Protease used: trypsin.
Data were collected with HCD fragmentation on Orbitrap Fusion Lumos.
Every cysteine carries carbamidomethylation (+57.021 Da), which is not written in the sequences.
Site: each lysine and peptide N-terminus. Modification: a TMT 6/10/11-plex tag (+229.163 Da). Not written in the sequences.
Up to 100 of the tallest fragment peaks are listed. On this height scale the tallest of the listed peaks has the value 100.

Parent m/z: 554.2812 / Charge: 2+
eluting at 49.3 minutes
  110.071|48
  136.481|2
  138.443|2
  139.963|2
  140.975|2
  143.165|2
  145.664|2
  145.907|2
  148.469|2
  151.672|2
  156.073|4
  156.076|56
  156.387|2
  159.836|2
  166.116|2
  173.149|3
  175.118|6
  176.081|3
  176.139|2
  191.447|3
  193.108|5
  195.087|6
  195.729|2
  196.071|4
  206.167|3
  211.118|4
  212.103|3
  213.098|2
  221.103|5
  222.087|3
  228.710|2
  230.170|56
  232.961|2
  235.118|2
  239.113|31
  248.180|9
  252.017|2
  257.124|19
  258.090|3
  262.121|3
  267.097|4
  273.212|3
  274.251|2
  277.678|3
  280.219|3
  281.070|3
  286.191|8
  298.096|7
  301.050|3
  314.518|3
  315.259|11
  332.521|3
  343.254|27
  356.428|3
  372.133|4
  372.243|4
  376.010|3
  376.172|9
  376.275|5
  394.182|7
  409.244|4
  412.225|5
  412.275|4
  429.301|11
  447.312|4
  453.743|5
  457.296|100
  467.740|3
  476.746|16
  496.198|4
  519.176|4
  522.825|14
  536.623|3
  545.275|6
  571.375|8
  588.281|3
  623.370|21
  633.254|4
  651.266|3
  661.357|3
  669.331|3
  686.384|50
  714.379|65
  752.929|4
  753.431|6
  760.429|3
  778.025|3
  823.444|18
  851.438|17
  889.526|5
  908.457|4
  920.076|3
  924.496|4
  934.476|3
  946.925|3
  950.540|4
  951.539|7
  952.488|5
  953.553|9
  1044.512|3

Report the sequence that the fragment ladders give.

The neutral mass calculated from the precursor m/z 554.2812 and charge 2+ is 1106.548 Da.

Start at 19.018 (water plus a proton) and follow the y series from the C-terminus:
y1 156.076: +137.058 = H
y2 257.124: +101.048 = T
y3 394.182: +137.058 = H
y5 651.266: +257.084 = a gap that fits C(+57.02) + P, or E + Q (order open)
Whole peptide (MH+) minus the last y ion: 456.29 = a gap that fits A + R, or L/I + N, or Q + V, after taking off the terminal +229.16 (order open)

Stepping through the b ions from the N-terminus, beginning from a proton (1.007):
b1 343.254: +342.247 = L/I with the terminal +229.16
b2 457.296: +114.042 = N
b4 714.379: +257.083 = a gap that fits C(+57.02) + P, or E + Q (order open)
b5 851.438: +137.059 = H
b6 952.488: +101.050 = T
The last b ion falls 137.06 short of MH+ minus water, which corresponds to H

Result: LN<gap 257.083>HTH, incomplete where a mass is shown. Leu and Ile weigh the same, so both are written L.

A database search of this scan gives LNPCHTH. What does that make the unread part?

- PC[Carbamidomethyl]: calculated 257.083, observed 257.083
Whole peptide: calculated 1106.549 Da, measured 1106.548.

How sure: confident, 98%
Fragment annotation: 110.071 (H immonium), 156.076 (y1), 212.103 (NP internal), 230.170 (whole tag), 239.113 (y2-H2O), 257.124 (y2), 258.090 (PC internal), 298.096 (CH internal), 315.259 (a1), 343.254 (b1), 372.133 (NPC internal), 376.172 (y3-H2O), 394.182 (y3), 429.301 (a2), 457.296 (b2), 467.740 (b6-H2O^2), 476.746 (b6^2), 496.198 (PCHT internal), 545.275 (p-H2O^2), 633.254 (y5-H2O), 651.266 (y5), 686.384 (a4), 714.379 (b4), 823.444 (a5), 851.438 (b5), 924.496 (a6), 934.476 (b6-H2O), 952.488 (b6)